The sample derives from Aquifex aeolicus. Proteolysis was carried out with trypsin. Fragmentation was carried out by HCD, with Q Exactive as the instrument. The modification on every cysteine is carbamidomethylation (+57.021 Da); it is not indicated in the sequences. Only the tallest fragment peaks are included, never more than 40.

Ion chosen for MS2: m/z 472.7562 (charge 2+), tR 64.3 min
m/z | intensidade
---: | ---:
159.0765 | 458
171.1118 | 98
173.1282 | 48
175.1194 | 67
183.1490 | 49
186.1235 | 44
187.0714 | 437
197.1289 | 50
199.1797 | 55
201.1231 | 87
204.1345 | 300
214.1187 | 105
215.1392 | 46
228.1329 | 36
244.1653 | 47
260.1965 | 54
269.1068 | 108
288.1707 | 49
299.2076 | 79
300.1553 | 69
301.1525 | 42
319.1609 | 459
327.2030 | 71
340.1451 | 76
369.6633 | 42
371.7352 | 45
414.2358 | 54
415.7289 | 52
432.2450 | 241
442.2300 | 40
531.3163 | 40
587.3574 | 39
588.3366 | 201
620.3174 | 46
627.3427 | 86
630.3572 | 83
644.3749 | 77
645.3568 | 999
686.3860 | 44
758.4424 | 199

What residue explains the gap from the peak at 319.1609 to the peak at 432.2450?
Spacing 113.0841 -> leucine or isoleucine (L/I), residue mass 113.0841.

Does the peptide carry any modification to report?
Yes, namely deamidation on N8.

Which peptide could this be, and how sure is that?
DALGGVIN(+0.98)GK
Match confidence: 99%
Alternative assignments: -

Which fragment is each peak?
- a_2, 159.0765
- internal LG, 171.1118
- y_2-H2O, 186.1235
- b_2, 187.0714
- y_2, 204.1345
- internal GGV, 214.1187
- internal LGG, 228.1329
- b_3, 300.1553
- y_3-H2O, 301.1525
- y_3, 319.1609
- internal LGGV, 327.2030
- y_4-H2O, 414.2358
- y_4, 432.2450
- y_5, 531.3163
- y_6, 588.3366
- y_7, 645.3568
- y_8, 758.4424

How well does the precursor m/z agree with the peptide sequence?
The error is +0.4 ppm, given a calculated m/z of 472.7560.

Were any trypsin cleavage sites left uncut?
It has none.

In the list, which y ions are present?
y2, y3, y4, y5, y6, y7 and y8.

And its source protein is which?
Threonine--tRNA ligase (thrS, O67583), residues 32 to 41.